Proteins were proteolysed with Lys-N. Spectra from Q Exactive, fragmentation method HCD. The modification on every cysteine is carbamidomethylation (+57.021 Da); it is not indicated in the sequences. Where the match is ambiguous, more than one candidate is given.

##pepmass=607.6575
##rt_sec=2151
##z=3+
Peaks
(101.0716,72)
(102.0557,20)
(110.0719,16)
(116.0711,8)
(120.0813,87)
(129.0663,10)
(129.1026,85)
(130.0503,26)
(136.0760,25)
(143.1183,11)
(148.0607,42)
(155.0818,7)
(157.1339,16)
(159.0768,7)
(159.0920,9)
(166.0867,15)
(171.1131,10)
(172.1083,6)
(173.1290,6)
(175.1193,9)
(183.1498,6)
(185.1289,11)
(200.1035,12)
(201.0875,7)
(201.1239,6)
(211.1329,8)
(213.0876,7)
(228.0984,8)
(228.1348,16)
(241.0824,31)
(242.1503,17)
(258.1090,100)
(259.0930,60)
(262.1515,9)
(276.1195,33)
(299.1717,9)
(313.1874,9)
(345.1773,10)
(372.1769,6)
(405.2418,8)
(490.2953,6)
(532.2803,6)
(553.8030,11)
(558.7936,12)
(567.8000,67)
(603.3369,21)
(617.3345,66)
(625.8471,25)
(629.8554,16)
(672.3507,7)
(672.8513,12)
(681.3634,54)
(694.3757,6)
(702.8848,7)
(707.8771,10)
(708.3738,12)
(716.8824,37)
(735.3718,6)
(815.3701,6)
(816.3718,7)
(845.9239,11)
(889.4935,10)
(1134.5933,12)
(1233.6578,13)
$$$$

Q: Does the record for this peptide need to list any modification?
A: No, none to report.

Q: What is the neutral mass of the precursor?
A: From (m/z − 1.00728) × 3 we get 1819.951 Da.

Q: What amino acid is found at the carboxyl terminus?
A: Glutamate (E).

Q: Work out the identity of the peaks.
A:
  148.0607 y1
  276.1195 y2
  345.1773 b3
  889.4935 b7
  532.2803 b9(2+)
  1134.5933 b10
  567.8000 b10(2+)
  1233.6578 b11
  617.3345 b11(2+)
  681.3634 b12(2+)
  716.8824 b13(2+)
  130.0503 y1-18
  258.1090 y2-18
  259.0930 y2-17
  372.1769 y3-17
  299.1717 b5-17(2+)
  558.7936 b10-18(2+)
  672.8513 b12-17(2+)
  707.8771 b13-18(2+)
  708.3738 b13-17(2+)
  143.1183 AV-28 internal
  157.1339 AL-28 internal
  159.0768 SA internal
  171.1131 AV internal
  172.1083 QA-28 internal
  185.1289 AL internal
  200.1035 QA internal
  228.1348 VQ internal
  242.1503 LQ internal
  313.1874 QAL internal
  101.0716 Q immonium
  102.0557 E immonium
  120.0813 F immonium

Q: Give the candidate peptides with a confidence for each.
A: KTDLRFQSSAVQALQE - near certain

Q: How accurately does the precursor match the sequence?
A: m/z (calc) = 607.6549; error = +4.3 ppm.